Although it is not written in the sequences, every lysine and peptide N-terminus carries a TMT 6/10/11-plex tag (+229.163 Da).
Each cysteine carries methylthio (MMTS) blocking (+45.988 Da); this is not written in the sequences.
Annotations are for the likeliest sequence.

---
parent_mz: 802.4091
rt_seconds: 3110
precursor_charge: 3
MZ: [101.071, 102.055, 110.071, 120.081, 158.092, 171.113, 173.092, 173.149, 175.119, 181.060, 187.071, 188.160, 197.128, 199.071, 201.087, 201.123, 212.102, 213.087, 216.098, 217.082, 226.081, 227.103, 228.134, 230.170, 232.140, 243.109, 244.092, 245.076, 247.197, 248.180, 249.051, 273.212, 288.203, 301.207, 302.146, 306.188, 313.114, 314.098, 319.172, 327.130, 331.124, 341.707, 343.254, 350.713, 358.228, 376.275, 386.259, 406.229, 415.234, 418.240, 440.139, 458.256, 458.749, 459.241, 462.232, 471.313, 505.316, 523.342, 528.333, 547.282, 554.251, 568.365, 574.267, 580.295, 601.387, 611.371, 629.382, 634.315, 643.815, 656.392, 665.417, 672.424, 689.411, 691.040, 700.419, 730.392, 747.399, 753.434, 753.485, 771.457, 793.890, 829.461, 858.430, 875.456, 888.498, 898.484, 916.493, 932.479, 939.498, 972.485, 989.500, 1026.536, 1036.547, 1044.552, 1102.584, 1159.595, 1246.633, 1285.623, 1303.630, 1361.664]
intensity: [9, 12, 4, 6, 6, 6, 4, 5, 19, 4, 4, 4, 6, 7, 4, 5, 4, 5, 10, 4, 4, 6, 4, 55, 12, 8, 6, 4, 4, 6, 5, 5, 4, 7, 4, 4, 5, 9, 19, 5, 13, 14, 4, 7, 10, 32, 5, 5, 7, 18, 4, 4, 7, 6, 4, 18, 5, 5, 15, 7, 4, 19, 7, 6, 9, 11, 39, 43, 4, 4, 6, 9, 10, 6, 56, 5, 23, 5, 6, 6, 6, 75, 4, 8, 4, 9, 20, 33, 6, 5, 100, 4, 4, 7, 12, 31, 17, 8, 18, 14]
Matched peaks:
175.119 y(1) +R
232.140 y(2) +G
319.172 y(3) +S
418.240 y(4) +V
547.282 y(5) +E
634.315 y(6) +S
747.399 y(7) +L
875.456 y(8) +Q
932.479 y(9) +G
989.500 y(10) +G
1102.584 y(11) +L
1361.664 y(14) +N[+0.9840]SG
301.207 b(1) +A
358.228 b(2) +G
471.313 b(3) +L
528.333 b(4) +G
629.382 b(5) +T
700.419 b(6) +A
829.461 b(7) +E
916.493 b(8) +S
1044.552 b(9) +Q
1303.630 b(12) +N[+0.9840]SG
158.092 y(1)-NH3
302.146 y(3)-NH3
858.430 y(8)-NH3
611.371 b(5)-H2O
898.484 b(8)-H2O
1026.536 b(9)-H2O
1285.623 b(12)-H2O
273.212 a(1)
601.387 a(5)
672.424 a(6)
888.498 a(8)
171.113 GL internal
173.092 TA internal
199.071 ES-H2O internal
201.087 AE internal
201.123 LS internal
216.098 SQ internal
217.082 ES internal
228.134 GLG internal
243.109 GGQ internal
244.092 QN[+0.9840] internal
313.114 SQN[+0.9840]-H2O internal
331.124 SQN[+0.9840] internal
101.071 imm(Q)
102.055 imm(E)
230.170 whole tag
Proposed peptide: AGLGTAESQN[+0.9840]SGLGGQLSEVSGR
Match probability: 0.99
Monoisotopic mass: 2404.2033 Da | Share of listed intensity explained: 69% | Backbone bonds with an ion: 20 of 22 | Source protein: Synaptopodin 2-like protein (Synpo2l, Q8BWB1) | Location: 361-383 | Organism: Mus musculus

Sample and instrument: Sample: Mus musculus. Sample details: strain: C57BL/6J; material: quadriceps muscle; extract: TiO2 phosphopeptide enrichment (acetyl-lysine flow-through); sex: female; mixed groups: young, aged, aged + Corylin, pooled reference. Enzymatic digestion was performed using trypsin. The measurements were made on Orbitrap Fusion Lumos.